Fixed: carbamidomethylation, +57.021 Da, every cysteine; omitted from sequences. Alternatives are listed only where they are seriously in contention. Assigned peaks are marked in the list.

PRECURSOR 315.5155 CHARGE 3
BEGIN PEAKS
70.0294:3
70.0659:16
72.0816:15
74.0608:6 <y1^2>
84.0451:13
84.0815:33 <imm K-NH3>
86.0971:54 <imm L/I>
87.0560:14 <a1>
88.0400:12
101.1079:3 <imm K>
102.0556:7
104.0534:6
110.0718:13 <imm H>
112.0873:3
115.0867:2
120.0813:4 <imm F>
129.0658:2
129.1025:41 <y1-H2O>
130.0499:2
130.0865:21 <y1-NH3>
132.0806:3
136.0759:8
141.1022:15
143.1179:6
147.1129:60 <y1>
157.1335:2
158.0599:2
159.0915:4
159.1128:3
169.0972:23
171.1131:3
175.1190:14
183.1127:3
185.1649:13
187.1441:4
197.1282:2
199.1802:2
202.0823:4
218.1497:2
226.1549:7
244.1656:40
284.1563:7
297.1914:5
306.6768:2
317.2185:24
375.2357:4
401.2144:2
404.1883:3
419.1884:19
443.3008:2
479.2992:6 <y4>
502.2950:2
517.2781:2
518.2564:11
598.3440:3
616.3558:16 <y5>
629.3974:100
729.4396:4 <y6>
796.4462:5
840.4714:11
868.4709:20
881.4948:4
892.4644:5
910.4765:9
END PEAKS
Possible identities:
1. NTIHGFKK (99%)
PTMs: none; Elemental formula: C43H69N13O11; Calculated monoisotopic mass: 943.5240 Da; Precursor error: +0.8 ppm; Explained intensity: 36%; Cleavages seen: 4 of 7; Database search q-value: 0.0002; Precursor neutral mass: 943.525 Da; Order not shown by the fragments: N1-T2, G5-K7

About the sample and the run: Digest: trypsin. Run on Q Exactive Plus.